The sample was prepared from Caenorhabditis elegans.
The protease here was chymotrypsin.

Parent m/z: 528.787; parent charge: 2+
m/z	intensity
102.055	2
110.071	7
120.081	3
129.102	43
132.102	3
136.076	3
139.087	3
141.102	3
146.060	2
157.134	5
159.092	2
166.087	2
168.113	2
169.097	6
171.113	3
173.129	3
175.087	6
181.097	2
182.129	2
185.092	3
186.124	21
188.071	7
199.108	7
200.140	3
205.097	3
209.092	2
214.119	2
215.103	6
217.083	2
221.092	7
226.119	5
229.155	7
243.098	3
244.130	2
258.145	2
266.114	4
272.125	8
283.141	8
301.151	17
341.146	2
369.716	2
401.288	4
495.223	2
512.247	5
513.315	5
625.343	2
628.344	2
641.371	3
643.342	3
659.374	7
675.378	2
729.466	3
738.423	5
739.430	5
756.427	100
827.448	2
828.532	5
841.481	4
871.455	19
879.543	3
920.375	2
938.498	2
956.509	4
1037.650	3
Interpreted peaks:
- y1, 132.102
- y3, 401.288
- y5, 659.374
- y6, 756.427
- y7, 871.455
- b2, 186.124
- b3, 301.151
- y6-H2O, 738.423
- y6-H2O++, 369.716
- b2-H2O, 168.113
- b2-NH3, 169.097
- b3-H2O, 283.141
- internal KD, 244.130
- internal PEER, 512.247
- E immonium, 102.055
Suggested sequence: GKDPEERLL
Match probability: 99%
Formula: C45H77N13O16
Calculated mass: 1055.5611 Da
Explained intensity: 49%
Backbone bonds with an ion: 5 of 8
Source protein: D-2-hydroxyglutarate dehydrogenase, mitochondrial (dhgd-1, G5EE46)
Species: Caenorhabditis elegans
Precursor neutral mass: 1055.559 Da
Order taken from the database: G1-K2, R7-L8